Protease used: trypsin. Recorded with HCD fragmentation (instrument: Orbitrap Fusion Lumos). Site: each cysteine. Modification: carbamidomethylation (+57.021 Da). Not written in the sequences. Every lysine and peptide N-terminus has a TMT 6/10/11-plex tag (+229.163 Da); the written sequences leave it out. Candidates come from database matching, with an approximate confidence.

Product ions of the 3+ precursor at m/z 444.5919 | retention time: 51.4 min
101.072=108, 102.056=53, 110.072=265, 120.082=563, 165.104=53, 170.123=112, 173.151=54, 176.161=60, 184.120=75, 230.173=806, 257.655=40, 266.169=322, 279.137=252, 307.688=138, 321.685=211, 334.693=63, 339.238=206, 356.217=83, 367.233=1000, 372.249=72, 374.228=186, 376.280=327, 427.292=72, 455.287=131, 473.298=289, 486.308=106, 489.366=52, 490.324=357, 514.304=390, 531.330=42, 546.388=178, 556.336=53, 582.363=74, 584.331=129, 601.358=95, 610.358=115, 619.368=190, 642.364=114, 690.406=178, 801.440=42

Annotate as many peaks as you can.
{"b(1)": 367.233, "intact tag": 230.173, "F immonium": 120.082, "b(2)": 514.304, "y(2)": 490.324, "y(1)": 376.280, "y(2)-NH3": 473.298, "H immonium": 110.072, "b(3)++": 321.685, "a(1)": 339.238, "y(3)": 619.368, "y(4)": 690.406, "b(3)": 642.364, "Q immonium": 101.072, "a(2)": 486.308, "y(3)-H2O": 601.358, "b(1)++": 184.120, "E immonium": 102.056, "y(5)-NH3": 801.440, "b(2)++": 257.655}

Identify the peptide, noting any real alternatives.
1. HFQAENK (confidence 0.99)

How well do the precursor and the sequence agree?
The expected m/z is 444.5873, making the error +10.5 ppm.

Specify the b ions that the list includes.
b1, b2 and b3.

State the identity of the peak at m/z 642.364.
That's b(3) at m/z 642.364, in other words the first 3 residues (HFQ), charge 1+.